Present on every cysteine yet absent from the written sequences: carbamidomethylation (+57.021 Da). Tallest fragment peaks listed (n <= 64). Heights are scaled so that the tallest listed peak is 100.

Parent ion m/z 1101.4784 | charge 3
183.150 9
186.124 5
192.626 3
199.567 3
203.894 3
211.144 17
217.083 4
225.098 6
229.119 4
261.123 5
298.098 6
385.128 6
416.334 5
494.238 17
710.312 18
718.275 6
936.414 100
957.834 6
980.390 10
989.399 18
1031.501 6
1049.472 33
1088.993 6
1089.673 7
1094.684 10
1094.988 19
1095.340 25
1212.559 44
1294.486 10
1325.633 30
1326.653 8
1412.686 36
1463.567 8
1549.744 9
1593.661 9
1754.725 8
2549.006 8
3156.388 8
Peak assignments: 183.15 (LP-CO internal), 211.14 (LP internal), 217.08 (ES internal), 225.10 (HS internal), 298.10 (CH internal), 385.13 (CHS internal), 494.24 (y4), 710.31 (y6), 936.41 (y8), 980.39 (b15-H2O²⁺), 989.40 (b15²⁺), 1031.50 (y9-H2O), 1212.56 (y10), 1294.49 (b10), 1325.63 (y11), 1412.69 (y12), 1463.57 (b11-NH3), 1549.74 (y13), 1593.66 (b12)
Peptide call: [Carbamyl]-FDFPDRDDENWLCHSLYLPESESMTR - unlikely, 30%

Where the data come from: Proteomics of empty E. coli prey bdelloplasts left after predation by a Bdellovibrio bacteriovorus mutant lacking the MIDAS adhesin gene bd0875. The aim was to show that predator proteins secreted during failed invasion remain in the dead prey. A single enriched sample was analysed. The protease here was trypsin. Mass spectrometer: Q Exactive. Fragmentation method: HCD.